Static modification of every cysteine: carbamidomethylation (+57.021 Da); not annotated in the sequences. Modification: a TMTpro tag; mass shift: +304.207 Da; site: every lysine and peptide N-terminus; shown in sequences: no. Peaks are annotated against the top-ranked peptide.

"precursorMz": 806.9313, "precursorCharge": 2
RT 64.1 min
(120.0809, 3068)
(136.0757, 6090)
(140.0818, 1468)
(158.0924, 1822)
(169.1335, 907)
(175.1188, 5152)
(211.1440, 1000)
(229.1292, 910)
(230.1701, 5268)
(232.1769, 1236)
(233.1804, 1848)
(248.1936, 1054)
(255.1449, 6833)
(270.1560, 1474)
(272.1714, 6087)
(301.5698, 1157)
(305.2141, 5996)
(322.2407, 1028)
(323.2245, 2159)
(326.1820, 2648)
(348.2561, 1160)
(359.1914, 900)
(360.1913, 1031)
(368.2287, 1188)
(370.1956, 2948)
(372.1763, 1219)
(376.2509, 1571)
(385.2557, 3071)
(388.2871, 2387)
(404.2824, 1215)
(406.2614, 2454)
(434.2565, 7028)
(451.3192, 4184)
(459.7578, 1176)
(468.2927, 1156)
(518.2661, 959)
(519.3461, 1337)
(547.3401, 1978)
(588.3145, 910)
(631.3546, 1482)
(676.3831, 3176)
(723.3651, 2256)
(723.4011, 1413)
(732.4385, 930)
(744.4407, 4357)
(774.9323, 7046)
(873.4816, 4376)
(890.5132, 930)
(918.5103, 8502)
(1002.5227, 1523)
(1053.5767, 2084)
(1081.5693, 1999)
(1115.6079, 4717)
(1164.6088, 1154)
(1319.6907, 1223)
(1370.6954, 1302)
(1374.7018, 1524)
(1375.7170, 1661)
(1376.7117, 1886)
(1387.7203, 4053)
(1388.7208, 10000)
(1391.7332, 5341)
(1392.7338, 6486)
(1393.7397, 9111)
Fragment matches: 136.08: Y immonium | 158.09: y1-NH3 | 175.12: y1 | 255.14: y2-NH3 | 272.17: y2 | 305.21: cleaved tag | 368.23: y3-NH3 | 372.18: LEE internal | 385.26: y3 | 406.26: a1 | 434.26: b1 | 468.29: y4-CH4SO | 519.35: a2 | 547.34: b2 | 631.35: y5-CH4SO | 676.38: b3 | 744.44: y6-CH4SO | 774.93: p-CH4SO++ | 873.48: y7-CH4SO | 890.51: a5 | 918.51: b5 | 1002.52: y8-CH4SO | 1053.58: a6 | 1081.57: b6 | 1115.61: y9-CH4SO | 1164.61: b7-CH4SO
Proposed sequence: ELEEIYM[+15.9949]LPR
Chance of being right: 99%
Modified residues: oxidation on M7 | Elemental formula: C66[13C]7H118N14[15N]2O22S | Precursor error: -1.4 ppm | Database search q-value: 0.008 | Order not shown by the fragments: E4-I5

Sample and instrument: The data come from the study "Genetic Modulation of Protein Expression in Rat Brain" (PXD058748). Taxon: Rattus norvegicus. Experimental condition: material: whole brain. The proteins had been digested by trypsin. MS2 spectra: HCD, acquired on Orbitrap Fusion.